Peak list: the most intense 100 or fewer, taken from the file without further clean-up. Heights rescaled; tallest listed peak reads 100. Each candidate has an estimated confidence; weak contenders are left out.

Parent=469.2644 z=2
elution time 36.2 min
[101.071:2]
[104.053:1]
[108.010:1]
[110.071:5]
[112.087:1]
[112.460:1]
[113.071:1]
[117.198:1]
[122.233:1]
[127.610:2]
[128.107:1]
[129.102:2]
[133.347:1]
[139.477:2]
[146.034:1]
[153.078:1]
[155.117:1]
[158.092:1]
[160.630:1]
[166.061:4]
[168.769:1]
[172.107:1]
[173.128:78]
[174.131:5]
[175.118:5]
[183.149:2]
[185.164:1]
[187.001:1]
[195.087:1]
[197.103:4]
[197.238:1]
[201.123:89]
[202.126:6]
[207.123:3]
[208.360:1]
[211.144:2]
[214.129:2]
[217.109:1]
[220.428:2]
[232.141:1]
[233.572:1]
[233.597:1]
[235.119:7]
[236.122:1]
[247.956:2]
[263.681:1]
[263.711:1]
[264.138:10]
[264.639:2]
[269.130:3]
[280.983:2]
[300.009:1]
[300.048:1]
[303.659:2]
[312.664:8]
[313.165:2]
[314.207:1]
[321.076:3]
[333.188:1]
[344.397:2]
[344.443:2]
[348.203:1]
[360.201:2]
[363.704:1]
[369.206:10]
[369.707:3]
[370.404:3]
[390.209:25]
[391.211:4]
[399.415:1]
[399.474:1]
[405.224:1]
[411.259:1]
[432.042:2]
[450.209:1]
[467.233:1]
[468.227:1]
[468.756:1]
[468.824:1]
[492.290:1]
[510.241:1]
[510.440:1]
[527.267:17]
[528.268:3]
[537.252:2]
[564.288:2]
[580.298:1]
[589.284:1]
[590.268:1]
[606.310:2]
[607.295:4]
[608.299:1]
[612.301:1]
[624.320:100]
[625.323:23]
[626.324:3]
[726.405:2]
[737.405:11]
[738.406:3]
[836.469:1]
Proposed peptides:
- TVLPHGTGR - very high
Modifications: none
Elemental formula: C40H68N14O12
Precursor error: +0.1 ppm
Share of listed intensity explained: 85%
Cleavages seen: 8 of 8
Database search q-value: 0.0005
Protein match: Large ribosomal subunit protein uL1 (rplA, P0A7L2)
Residues: 63-71
Neutral mass: 936.514 Da
Termini: one end was not made by the enzyme
Labelled peaks:
m/z 110.071: immonium H
m/z 112.087: immonium R-NH3
m/z 158.092: y1-NH3
m/z 173.128: a2
m/z 174.131: a2 isotope
m/z 175.118: y1
m/z 183.149: int LP-CO
m/z 195.087: int HG
m/z 201.123: b2
m/z 202.126: b2 isotope
m/z 207.123: int PH-CO
m/z 211.144: int LP
m/z 214.129: y2-H2O
m/z 232.141: y2
m/z 235.119: int PH
m/z 236.122: int PH isotope
m/z 264.138: y5^2+
m/z 264.639: y5^2+ isotope
m/z 303.659: y6-H2O^2+
m/z 312.664: y6^2+
m/z 313.165: y6^2+ isotope
m/z 314.207: b3
m/z 333.188: y3
m/z 348.203: int LPH
m/z 360.201: y7-H2O^2+
m/z 369.206: y7^2+
m/z 369.707: y7^2+ isotope
m/z 390.209: y4
m/z 391.211: y4 isotope
m/z 405.224: int LPHG
m/z 411.259: b4
m/z 450.209: int PHGTG
m/z 510.241: y5-NH3
m/z 527.267: y5
m/z 528.268: y5 isotope
m/z 606.310: y6-H2O
m/z 607.295: y6-NH3
m/z 608.299: y6-NH3 isotope
m/z 624.320: y6
m/z 625.323: y6 isotope
m/z 626.324: y6 2nd isotope
m/z 737.405: y7
m/z 738.406: y7 isotope
m/z 836.469: y8

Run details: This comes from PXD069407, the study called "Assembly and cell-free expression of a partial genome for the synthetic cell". PURE reactions (37 °C, 16 h) digested overnight with trypsin in ammonium bicarbonate; nano-LC C18 (50 cm, 105 min gradient) on Q Exactive Plus, data-dependent top-10 HCD. Sample details: material: cell-free expression reaction (PURE system); time: 16 h at 37 °C; extract: tryptic digest. Protein digestion was performed with trypsin.